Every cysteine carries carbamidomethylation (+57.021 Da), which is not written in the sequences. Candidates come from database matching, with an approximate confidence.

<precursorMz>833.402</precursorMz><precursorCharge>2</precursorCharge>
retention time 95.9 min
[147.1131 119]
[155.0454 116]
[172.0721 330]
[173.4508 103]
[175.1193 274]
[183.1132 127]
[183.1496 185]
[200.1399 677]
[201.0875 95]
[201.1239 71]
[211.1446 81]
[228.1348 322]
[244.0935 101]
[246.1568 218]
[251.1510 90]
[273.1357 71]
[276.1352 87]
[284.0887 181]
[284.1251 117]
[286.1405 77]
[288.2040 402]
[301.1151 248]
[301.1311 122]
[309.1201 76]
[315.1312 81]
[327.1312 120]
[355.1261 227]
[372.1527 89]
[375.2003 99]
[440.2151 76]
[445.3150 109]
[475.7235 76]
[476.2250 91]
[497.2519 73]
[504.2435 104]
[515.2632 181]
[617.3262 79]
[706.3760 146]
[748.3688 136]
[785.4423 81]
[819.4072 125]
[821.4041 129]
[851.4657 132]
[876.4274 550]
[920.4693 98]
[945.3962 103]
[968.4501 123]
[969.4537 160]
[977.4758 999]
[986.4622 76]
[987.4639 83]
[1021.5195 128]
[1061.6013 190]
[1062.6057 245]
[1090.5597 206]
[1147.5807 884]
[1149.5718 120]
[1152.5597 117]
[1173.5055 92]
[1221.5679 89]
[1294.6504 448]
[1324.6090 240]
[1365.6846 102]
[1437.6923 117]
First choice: GNEAFGITGAMIEEAR
Chance of being right: 99%
Chemical formula: C70H112N20O25S
Calculated mass: 1664.7828 Da
Intensity explained: 50%
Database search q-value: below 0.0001
Protein: Ethanolamine ammonia-lyase large subunit (eutB, D5RF38)
Taxon: Fusobacterium nucleatum
Order not shown by the fragments: G1-N2
Interpreted peaks: 175.1193 y1, 246.1568 y2, 375.2003 y3, 504.2435 y4, 617.3262 y5, 748.3688 y6, 819.4072 y7, 876.4274 y8, 977.4758 y9, 1090.5597 y10, 1147.5807 y11, 1294.6504 y12, 1365.6846 y13, 172.0721 b2, 301.1151 b3, 372.1527 b4, 155.0454 b2-NH3, 284.0887 b3-NH3, 355.1261 b4-NH3, 201.0875 int(EA), 244.0935 int(NE), 276.1352 int(AFG), 315.1312 int(NEA)
Likely co-fragmented peptide: NIIGDMTVDETLTSR, 2+, precursor 832.91. Ions: 228.1348 b2, 706.3760 y6, 821.4041 y7, 920.4693 y8, 1021.5195 y9, 1152.5597 y10, 1324.6090 y12, 1437.6923 y13

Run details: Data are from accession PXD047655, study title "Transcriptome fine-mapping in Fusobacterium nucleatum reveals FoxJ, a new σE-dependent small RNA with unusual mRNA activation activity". The sample was prepared from Fusobacterium nucleatum subsp. nucleatum ATCC 23726. Sample conditions: strain: ATCC 23726; material: cells; genome: NZ_CP028109.1. Protease for the digest: trypsin. Fragmentation was carried out by HCD, with Orbitrap Fusion as the instrument.